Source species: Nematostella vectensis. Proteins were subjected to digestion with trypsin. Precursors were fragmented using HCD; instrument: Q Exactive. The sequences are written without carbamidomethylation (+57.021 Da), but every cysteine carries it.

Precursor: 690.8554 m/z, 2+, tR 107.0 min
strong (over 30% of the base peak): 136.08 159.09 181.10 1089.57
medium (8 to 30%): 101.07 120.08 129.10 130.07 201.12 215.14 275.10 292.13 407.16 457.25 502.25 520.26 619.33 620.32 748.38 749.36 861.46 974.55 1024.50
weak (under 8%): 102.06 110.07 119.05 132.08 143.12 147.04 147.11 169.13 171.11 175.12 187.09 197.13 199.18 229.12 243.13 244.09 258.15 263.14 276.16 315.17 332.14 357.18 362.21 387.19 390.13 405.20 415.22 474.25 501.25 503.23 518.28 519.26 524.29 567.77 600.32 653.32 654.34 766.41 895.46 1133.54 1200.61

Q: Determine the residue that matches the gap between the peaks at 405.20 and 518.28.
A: Peak-to-peak difference 113.08; matches leucine or isoleucine (L/I), residue mass 113.08.

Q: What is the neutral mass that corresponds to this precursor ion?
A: 1379.696 Da. Working: subtract the proton mass 1.00728 from the m/z, then multiply by 2.

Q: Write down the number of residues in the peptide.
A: It has 11 residues.

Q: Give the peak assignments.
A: 147.11 y1, 276.16 y2, 405.20 y3, 518.28 y4, 619.33 y5, 748.38 y6, 861.46 y7, 974.55 y8, 1089.57 y9, 292.13 b2, 407.16 b3, 129.10 y1-H2O, 258.15 y2-H2O, 387.19 y3-H2O, 1200.61 y10-NH3, 600.32 y10-H2O 2+, 275.10 b2-NH3, 390.13 b3-NH3, 197.13 int TL-H2O, 215.14 int TL, 243.13 int LE, 357.18 int QDI, 101.07 Imm-Q, 102.06 Imm-E, 136.08 Imm-Y

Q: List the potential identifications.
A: YQDILETLEEK (very high, 99%)

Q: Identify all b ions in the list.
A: b2 and b3.